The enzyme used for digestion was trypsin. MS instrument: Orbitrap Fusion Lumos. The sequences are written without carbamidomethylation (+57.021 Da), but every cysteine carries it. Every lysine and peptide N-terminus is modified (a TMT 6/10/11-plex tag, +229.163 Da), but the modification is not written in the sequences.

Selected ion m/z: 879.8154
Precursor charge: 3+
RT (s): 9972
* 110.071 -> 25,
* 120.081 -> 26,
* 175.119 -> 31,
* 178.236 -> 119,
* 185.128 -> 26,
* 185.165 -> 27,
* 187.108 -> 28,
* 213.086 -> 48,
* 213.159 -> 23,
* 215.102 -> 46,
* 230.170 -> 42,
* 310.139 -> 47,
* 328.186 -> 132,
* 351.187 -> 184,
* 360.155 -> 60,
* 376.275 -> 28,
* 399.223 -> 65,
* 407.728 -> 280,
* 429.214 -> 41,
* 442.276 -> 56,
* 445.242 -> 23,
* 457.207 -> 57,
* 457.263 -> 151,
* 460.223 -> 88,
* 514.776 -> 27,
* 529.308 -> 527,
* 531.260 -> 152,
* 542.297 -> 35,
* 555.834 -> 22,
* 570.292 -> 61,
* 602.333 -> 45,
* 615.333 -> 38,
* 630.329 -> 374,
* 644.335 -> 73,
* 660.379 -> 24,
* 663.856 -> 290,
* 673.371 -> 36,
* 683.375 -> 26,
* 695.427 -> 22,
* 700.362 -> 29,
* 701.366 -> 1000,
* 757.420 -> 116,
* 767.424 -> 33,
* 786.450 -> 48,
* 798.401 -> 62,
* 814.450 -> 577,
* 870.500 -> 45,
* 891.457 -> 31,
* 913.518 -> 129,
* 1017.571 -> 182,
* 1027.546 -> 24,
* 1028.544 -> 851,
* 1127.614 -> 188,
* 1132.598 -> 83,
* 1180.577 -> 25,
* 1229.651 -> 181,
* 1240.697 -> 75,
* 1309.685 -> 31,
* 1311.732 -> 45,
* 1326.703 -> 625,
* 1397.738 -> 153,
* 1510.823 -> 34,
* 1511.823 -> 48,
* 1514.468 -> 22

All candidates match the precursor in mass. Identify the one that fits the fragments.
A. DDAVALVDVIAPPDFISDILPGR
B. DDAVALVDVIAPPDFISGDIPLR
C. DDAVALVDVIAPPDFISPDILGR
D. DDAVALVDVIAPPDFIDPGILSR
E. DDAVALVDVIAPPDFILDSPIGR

The answer is E.

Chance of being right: 99%
Peak identities:
- 120.081: immonium F
- 175.119: y1
- 185.128: AL internal
- 185.165: LV-CO internal
- 187.108: VD-CO internal
- 213.086: PD internal
- 213.159: LV internal
- 215.102: VD internal
- 230.170: cleaved tag
- 310.139: PPD internal
- 328.186: LVD internal
- 360.155: PDF internal
- 399.223: ALVD internal
- 442.276: y4
- 457.207: PPDF internal
- 460.223: b2
- 529.308: y5
- 531.260: b3
- 570.292: PPDFI internal
- 602.333: a4
- 615.333: y11++
- 630.329: b4
- 644.335: y6
- 663.856: y12++
- 673.371: a5
- 683.375: PPDFIL internal
- 701.366: b5
- 757.420: y7
- 786.450: a6
- 814.450: b6
- 870.500: y8
- 913.518: b7
- 1017.571: y9
- 1028.544: b8
- 1127.614: b9
- 1132.598: y10
- 1229.651: y11
- 1240.697: b10
- 1309.685: y12-NH3
- 1311.732: b11
- 1326.703: y12
- 1397.738: y13
- 1510.823: y14
- 1511.823: y14 13C